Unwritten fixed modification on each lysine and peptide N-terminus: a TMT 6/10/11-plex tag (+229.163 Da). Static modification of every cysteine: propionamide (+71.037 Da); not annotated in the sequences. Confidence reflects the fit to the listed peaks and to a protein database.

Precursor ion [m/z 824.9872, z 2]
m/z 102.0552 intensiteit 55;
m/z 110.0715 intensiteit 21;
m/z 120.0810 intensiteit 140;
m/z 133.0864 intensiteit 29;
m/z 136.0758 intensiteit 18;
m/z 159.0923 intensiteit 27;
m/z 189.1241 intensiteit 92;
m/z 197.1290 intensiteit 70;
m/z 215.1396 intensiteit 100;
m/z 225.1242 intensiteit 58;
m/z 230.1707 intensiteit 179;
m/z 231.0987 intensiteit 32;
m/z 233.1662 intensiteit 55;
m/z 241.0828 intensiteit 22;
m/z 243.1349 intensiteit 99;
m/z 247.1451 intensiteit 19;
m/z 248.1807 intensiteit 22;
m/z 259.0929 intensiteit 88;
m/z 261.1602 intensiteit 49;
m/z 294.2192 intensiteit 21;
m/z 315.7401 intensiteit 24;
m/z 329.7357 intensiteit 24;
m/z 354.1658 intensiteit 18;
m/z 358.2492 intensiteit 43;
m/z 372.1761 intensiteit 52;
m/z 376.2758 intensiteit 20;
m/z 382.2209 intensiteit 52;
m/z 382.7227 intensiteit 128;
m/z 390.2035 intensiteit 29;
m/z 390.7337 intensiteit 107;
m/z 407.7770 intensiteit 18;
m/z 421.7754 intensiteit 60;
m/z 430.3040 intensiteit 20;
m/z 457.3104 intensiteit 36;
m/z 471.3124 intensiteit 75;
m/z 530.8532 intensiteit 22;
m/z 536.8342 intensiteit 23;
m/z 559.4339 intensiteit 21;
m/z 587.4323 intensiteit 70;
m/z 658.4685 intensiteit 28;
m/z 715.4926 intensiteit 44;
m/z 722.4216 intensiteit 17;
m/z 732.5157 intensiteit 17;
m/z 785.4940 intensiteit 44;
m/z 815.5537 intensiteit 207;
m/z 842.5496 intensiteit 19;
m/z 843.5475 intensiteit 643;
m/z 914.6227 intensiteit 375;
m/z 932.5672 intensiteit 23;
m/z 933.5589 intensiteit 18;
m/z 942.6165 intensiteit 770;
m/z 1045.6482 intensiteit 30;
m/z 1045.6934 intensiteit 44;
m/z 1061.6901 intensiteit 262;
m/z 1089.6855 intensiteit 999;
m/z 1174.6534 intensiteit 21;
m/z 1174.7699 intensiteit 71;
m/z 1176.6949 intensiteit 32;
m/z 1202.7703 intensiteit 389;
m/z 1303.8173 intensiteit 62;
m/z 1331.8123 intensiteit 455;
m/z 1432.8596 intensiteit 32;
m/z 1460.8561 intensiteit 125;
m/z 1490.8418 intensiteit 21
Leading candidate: KAGQVFLEELG, near certain, 99%
Molecular formula: C70[13C]8H127N15[15N]2O21 | Calculated monoisotopic mass: 1647.9602 Da | Precursor error: -0.2 ppm | Share of listed intensity explained: 84% | Bond coverage: 9 of 10 | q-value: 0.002 | Source protein: 2',3'-cyclic-nucleotide 3'-phosphodiesterase (Cnp, P16330) | Organism: Mus musculus | Peptide ends: one end was not made by the enzyme | Stretches of unproven order: L10-G11
Interpreted peaks: 102.0552 -> imm(E); 120.0810 -> imm(F); 189.1241 -> y2; 215.1396 -> internal-LE-CO; 225.1242 -> internal-LE-H2O; 230.1707 -> intact tag; 231.0987 -> internal-EE-CO; 233.1662 -> internal-FL-CO; 241.0828 -> internal-EE-H2O; 243.1349 -> internal-LE; 247.1451 -> internal-VF; 259.0929 -> internal-EE; 261.1602 -> internal-FL; 354.1658 -> internal-LEE-H2O; 372.1761 -> internal-LEE; 390.2035 -> internal-FLE; 536.8342 -> b6-NH3 2+; 559.4339 -> a1; 587.4323 -> b1; 658.4685 -> b2; 715.4926 -> b3; 722.4216 -> b9-NH3 2+; 815.5537 -> a4; 843.5475 -> b4; 914.6227 -> a5; 942.6165 -> b5; 1061.6901 -> a6; 1089.6855 -> b6; 1174.7699 -> a7; 1202.7703 -> b7; 1303.8173 -> a8; 1331.8123 -> b8; 1432.8596 -> a9; 1460.8561 -> b9

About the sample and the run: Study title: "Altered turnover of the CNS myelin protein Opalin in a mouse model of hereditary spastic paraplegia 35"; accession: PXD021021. This one is from Mus musculus. Experimental condition: material: brain myelin; mixed conditions: wild type and FA2H knockout at 6, 13 and 17 months. The sample was digested using trypsin. The mass spectrometer was LTQ Orbitrap Velos. Where isotope peaks gave a fragment's charge, it was converted to its singly charged m/z.